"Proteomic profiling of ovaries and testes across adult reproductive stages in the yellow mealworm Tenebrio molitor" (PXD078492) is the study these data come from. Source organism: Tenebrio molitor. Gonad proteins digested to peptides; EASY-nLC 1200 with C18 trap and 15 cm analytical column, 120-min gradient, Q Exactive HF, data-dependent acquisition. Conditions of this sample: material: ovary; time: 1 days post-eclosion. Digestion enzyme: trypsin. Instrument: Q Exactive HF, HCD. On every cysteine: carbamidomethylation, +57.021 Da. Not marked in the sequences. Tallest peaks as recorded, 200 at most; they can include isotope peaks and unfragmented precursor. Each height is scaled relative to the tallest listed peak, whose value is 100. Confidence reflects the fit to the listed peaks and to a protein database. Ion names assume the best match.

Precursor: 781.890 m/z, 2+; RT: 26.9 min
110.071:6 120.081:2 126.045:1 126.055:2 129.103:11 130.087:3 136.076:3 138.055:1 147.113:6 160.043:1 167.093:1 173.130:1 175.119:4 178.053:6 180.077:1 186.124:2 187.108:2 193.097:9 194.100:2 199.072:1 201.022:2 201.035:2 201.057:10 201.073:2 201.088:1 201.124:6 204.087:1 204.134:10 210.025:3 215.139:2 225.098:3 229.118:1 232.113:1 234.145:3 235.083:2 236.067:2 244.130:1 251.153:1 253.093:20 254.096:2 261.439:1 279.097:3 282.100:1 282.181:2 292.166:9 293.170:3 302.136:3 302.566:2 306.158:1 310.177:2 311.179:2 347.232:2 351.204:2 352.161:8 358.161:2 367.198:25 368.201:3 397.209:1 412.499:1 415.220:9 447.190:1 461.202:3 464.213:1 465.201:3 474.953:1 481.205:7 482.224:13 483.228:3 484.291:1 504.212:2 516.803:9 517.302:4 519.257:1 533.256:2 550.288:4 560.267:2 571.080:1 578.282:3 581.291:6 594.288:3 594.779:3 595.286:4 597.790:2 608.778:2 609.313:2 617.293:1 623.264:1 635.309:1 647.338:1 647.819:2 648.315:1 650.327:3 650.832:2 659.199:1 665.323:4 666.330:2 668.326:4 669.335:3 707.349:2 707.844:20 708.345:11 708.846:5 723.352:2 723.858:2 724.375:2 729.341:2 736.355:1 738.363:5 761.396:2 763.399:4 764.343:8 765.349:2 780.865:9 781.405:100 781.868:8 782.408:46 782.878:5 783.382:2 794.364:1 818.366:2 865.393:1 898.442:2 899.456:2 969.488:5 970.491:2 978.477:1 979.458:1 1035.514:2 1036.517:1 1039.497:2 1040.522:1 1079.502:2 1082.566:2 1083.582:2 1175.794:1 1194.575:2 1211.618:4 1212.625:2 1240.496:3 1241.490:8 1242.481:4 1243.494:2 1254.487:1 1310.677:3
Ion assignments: 253.093 b2, 129.103 y1-H2O, 352.161 b3, 481.205 b4, 147.113 y1, 110.071 H immonium, 969.488 y8, 1211.618 y10, 665.323 b6, 1310.677 y11, 594.288 b5, 136.076 Y immonium, 234.145 y2, 225.098 a2, 130.087 y1-NH3, 1079.502 b9, 898.442 y7, 970.491 y8 M+1, 1082.566 y9, 608.778 b10++, 666.330 b6 M+1, 724.375 y12++, 1212.625 y10 M+1, 347.232 y3, 597.790 y10-NH3++, 1194.575 y10-NH3, 254.096 b2 M+1, 235.083 b2-H2O, 761.396 y6, 484.291 y4
Peptide candidates: {"DHVEIAHNYHLSK": "secure, 99%"}
Modified residues: none | Monoisotopic mass: 1561.7637 Da | Matched intensity: 18% | Bonds covered: 11 of 12 | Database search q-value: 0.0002 | Residues the ladder does not order: N8-Y9